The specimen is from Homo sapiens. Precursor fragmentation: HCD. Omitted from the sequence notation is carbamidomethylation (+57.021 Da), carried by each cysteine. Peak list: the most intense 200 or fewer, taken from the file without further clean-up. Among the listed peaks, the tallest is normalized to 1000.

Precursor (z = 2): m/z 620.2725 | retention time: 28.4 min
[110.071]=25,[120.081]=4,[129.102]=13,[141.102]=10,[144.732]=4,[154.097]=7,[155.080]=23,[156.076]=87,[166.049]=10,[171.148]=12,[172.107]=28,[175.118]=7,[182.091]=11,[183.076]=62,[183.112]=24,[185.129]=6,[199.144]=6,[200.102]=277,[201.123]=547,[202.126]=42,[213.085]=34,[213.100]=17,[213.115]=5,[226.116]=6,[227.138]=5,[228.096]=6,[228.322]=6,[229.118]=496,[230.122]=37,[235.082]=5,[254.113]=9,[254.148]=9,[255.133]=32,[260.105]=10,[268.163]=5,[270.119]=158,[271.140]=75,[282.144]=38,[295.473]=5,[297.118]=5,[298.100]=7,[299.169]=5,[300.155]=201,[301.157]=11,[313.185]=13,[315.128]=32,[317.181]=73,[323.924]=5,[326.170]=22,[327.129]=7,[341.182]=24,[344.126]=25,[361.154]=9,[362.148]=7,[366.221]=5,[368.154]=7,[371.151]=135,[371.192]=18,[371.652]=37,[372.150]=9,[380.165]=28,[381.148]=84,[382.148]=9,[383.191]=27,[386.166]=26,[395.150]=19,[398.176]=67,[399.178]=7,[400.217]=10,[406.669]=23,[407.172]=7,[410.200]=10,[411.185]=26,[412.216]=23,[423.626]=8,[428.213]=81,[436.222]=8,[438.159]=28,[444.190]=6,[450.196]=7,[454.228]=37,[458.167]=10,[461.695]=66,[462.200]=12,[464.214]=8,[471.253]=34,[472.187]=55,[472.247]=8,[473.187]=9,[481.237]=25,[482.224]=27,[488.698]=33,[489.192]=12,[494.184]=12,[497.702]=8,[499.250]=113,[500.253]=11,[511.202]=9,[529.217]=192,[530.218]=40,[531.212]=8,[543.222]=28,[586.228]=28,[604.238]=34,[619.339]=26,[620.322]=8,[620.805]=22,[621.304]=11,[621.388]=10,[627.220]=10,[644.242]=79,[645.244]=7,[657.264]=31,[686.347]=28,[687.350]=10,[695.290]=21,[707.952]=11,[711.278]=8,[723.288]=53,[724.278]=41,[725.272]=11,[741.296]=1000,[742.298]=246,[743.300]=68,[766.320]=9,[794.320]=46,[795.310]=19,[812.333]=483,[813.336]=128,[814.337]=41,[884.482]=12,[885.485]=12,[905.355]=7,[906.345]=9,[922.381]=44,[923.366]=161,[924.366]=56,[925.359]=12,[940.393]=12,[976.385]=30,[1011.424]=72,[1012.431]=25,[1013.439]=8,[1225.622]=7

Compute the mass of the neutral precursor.
Multiplying (m/z − 1.00728) by 2 gives a neutral mass of 1238.530 Da.

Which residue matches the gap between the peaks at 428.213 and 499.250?
The residue mass of alanine (A) is 71.037, which matches the gap of 71.037.

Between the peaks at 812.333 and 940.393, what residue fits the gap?
The residue matching the gap of 128.060 is glutamine (Q), residue mass 128.059.

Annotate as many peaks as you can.
110.071 [immonium H] | 156.076 [y1] | 172.107 [internal AQ-CO] | 185.129 [internal LA] | 200.102 [internal AQ] | 201.123 [a2] | 202.126 [a2 isotope] | 213.085 [internal PD] | 213.100 [y2] | 229.118 [b2] | 230.122 [b2 isotope] | 260.105 [internal MQ] | 270.119 [y3] | 271.140 [internal AQA] | 282.144 [b3-H2O] | 300.155 [b3] | 301.157 [b3 isotope] | 313.185 [internal LAQ] | 344.126 [internal PDM] | 362.148 [y7-H2O²⁺] | 371.151 [y7²⁺] | 371.652 [y7²⁺ isotope] | 372.150 [y7²⁺ 2nd isotope] | 380.165 [y4-H2O] | 381.148 [y4-NH3] | 382.148 [y4-NH3 isotope] | 398.176 [y4] | 399.178 [y4 isotope] | 400.217 [a4] | 406.669 [y8²⁺] | 407.172 [y8²⁺ isotope] | 410.200 [b4-H2O] | 411.185 [b4-NH3] | 428.213 [b4] | 461.695 [y9-H2O²⁺] | 462.200 [y9-H2O²⁺ isotope] | 471.253 [a5] | 472.187 [internal PDMQ] | 473.187 [internal PDMQ isotope] | 481.237 [b5-H2O] | 482.224 [b5-NH3] | 497.702 [y10-NH3²⁺] | 499.250 [b5] | 500.253 [b5 isotope] | 529.217 [y5] | 530.218 [y5 isotope] | 586.228 [internal PDMQGG] | 627.220 [y6-NH3] | 644.242 [y6] | 645.244 [y6 isotope] | 723.288 [y7-H2O] | 741.296 [y7] | 742.298 [y7 isotope] | 743.300 [y7 2nd isotope] | 794.320 [y8-H2O] | 795.310 [y8-NH3] | 812.333 [y8] | 813.336 [y8 isotope] | 814.337 [y8 2nd isotope] | 922.381 [y9-H2O] | 923.366 [y9-NH3] | 924.366 [y9-NH3 isotope] | 940.393 [y9] | 1011.424 [y10] | 1012.431 [y10 isotope] | 1013.439 [y10 2nd isotope]

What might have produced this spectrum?
DLAQAPDMQGGH [high, 99%]

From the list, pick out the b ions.
b2, b3, b4 and b5.

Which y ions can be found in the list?
y1, y2, y3, y4, y5, y6, y7, y8, y9 and y10.

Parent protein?
Lethal(2) giant larvae protein homolog 1 (LLGL1, Q15334), residues 812 to 823.

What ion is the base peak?
The m/z 741.296 peak is y7, meaning the last 7 residues (PDMQGGH), charge 1+.